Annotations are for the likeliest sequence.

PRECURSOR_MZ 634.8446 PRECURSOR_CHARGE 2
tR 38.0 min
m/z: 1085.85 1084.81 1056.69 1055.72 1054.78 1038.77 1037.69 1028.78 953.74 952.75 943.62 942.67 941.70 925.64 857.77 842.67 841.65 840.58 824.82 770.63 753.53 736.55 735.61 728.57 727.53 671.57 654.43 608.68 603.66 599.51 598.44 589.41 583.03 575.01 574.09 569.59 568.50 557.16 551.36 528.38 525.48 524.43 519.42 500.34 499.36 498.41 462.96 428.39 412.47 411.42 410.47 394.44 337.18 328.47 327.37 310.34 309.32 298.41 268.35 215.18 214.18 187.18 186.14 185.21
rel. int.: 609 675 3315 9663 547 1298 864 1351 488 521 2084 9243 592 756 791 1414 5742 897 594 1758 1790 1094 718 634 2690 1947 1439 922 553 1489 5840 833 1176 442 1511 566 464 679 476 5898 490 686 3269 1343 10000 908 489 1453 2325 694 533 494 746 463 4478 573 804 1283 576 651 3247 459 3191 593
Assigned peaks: y1 = 185.21, y2 = 298.41, y3 = 412.47, y4 = 499.36, y5 = 598.44, y6 = 727.53, y7 = 841.65, y8 = 942.67, y9 = 1055.72, y9++ = 528.38, b2 = 214.18, b3 = 327.37, b4 = 428.39, b6 = 671.57, b7 = 770.63, b8 = 857.77, b10 = 1084.81, y3-H2O = 394.44, y8-NH3 = 925.64, y9-H2O = 1037.69, y9-NH3 = 1038.77, b3-H2O = 309.32, b4-H2O = 410.47, b4-NH3 = 411.42, b5-H2O = 524.43, b6-NH3 = 654.43, b7-NH3 = 753.53, b8-NH3 = 840.58, a2 = 186.14, y4 isotope = 500.34, y5 isotope = 599.51, y6 isotope = 728.57, y7 isotope = 842.67, y8 isotope = 943.62, y9 isotope = 1056.69
ID: NVLTNEVSNLR[+10.0083]
Match confidence: 0.99
Alternatives: none in contention
Molecular formula: C46[13C]6H91N13[15N]4O19; Calculated monoisotopic mass: 1267.6760 Da; Mass error: -1.1 ppm; Bonds covered: 9 of 10; Taxon: Saccharomyces cerevisiae; Observed mass: 1267.675 Da; Order not fixed by the main ion series: N1-V2

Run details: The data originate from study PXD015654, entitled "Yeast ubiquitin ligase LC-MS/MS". Sample organism: Saccharomyces cerevisiae. The protease used was trypsin. Fragmentation: CID; instrument: LTQ Orbitrap Velos. Fragment tolerance: 0.5 m/z.